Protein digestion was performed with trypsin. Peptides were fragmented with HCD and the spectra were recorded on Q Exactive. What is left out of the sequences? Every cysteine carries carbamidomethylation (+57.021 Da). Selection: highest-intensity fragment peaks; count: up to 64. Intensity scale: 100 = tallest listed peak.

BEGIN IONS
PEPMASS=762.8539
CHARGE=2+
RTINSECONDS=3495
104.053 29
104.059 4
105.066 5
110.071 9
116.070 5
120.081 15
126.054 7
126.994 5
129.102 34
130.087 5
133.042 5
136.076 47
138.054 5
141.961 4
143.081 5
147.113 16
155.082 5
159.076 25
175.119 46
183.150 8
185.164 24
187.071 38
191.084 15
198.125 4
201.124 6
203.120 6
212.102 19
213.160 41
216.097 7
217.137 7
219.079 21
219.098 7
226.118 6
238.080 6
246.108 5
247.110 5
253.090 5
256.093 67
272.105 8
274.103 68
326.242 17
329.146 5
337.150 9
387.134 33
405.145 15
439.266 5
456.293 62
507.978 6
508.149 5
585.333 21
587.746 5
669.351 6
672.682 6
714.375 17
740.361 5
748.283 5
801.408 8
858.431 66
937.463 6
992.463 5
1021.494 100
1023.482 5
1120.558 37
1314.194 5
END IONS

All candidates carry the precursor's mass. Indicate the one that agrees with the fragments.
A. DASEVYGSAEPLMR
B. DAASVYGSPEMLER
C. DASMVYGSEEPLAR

Answer: C (DASMVYGSEEPLAR). Ion types: b and y; matched: 4 for A, 2 for B and 11 for C.

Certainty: 0.99
Peak identities: 104.05: imm(M), 136.08: imm(Y), 159.08: a2, 175.12: y1, 187.07: b2, 191.08: internal SM-28, 219.08: internal SM, 246.11: a3, 256.09: b3-18, 274.10: b3, 387.13: b4-18, 405.15: b4, 439.27: y4-17, 456.29: y4, 585.33: y5, 714.38: y6, 801.41: y7, 858.43: y8, 1021.49: y9, 1120.56: y10